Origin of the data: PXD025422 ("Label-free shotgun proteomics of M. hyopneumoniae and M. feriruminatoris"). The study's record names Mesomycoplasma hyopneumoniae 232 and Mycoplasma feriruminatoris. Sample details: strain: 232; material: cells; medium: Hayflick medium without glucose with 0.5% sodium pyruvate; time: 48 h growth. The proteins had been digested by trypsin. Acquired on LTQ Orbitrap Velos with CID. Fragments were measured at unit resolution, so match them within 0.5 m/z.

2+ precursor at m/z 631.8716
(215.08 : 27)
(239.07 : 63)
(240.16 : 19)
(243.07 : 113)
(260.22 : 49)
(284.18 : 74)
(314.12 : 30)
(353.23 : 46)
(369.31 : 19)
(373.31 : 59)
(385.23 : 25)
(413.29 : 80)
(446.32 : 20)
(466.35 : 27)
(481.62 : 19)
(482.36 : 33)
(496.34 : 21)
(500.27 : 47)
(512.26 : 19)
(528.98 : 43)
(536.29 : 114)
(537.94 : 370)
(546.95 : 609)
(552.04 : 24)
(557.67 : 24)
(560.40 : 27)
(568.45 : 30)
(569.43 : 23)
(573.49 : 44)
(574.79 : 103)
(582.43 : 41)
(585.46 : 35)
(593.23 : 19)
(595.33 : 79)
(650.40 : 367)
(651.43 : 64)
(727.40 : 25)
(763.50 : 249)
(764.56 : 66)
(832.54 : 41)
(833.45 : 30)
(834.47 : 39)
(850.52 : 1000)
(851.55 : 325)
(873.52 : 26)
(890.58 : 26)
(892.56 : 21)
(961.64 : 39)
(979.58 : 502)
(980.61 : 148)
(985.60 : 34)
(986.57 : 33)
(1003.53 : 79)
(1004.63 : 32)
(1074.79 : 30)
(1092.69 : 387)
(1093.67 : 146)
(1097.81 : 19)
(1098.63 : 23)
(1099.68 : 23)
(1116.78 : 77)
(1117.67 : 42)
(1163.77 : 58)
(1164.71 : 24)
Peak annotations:
ion	m/z
y2-NH3	243.07
y2	260.22
b3	284.18
y3	373.31
a4	385.23
b4	413.29
b5-H2O	482.36
b5	500.27
y4	536.29
y9-H2O^2+	537.94
y9^2+	546.95
y10^2+	582.43
b6-H2O	595.33
y5	650.40
y5 13C	651.43
b7	727.40
y6	763.50
y6 13C	764.56
y7-H2O	832.54
y7	850.52
y7 13C	851.55
b8-NH3	873.52
b8	890.58
y8-H2O	961.64
y8	979.58
y8 13C	980.61
b9-H2O	985.60
b9	1003.53
b9 13C	1004.63
y9	1092.69
y9 13C	1093.67
b10-H2O	1098.63
b10-NH3	1099.68
b10	1116.78
b10 13C	1117.67
y10	1163.77
y10 13C	1164.71
Top hit: VALESLNYLLK
Posterior probability: 0.99
Mods: none; Chemical formula: C59H99N13O17; Calculated mass: 1261.7282 Da; Precursor mass error: +0.4 ppm; Backbone bonds with an ion: 10 of 10; Protein: Myo-inositol catabolism (iolD, Q601Q2); Residues: 348-358